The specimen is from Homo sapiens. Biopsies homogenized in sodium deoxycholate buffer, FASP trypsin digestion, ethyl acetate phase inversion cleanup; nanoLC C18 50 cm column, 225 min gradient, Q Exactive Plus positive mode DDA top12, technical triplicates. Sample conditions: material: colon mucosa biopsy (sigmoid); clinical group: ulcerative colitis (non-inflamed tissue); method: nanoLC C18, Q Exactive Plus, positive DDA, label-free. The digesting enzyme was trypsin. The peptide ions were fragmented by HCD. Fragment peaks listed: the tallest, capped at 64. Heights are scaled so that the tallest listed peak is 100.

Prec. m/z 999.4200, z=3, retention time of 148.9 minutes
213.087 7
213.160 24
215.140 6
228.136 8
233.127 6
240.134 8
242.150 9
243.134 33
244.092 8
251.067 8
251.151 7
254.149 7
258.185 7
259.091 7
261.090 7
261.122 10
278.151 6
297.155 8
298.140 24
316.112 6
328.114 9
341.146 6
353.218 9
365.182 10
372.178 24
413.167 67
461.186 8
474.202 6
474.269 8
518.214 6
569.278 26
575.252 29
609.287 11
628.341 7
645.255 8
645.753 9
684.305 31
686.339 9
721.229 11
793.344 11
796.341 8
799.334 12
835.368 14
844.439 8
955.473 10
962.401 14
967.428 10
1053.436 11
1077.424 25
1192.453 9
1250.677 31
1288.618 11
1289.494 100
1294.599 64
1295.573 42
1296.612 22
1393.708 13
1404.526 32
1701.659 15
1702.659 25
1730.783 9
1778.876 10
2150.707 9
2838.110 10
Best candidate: MEKGEPYMSIQPAEDPDDYDDGFSMK as its M+1 isotope - 90%
Chemical formula: C128H187N29O48S3; Calculated monoisotopic mass: 2994.2245 Da; Backbone bonds with an ion: 15 of 25; Protein: SWI/SNF-related matrix-associated actin-dependent regulator of chromatin subfamily E member 1 (SMARCE1, Q969G3); Residues: 164-189; Species: Homo sapiens; Measured neutral mass: 2995.238 Da (M+1 peak)
Peak annotations:
* 1289.49 = y11
* 413.17 = internal PAED
* 1294.60 = b11
* 1404.53 = y12
* 684.31 = y6
* 575.25 = b5
* 569.28 = y5
* 1702.66 = y15 M+1
* 1077.42 = y9
* 298.14 = internal PAE
* 1701.66 = y15
* 962.40 = y8
* 835.37 = b7
* 799.33 = y7
* 721.23 = internal PDDYDD
* 1053.44 = b9
* 365.18 = y3
* 261.12 = y2-NH3
* 242.15 = internal IQ
* 645.75 = y11 2+ M+1
* 1192.45 = y10
* 328.11 = internal DPD
* 297.16 = internal QPA
* 645.26 = y11 2+
* 213.09 = internal DP
* 261.09 = b2
* 518.21 = b9-H2O 2+
* 278.15 = y2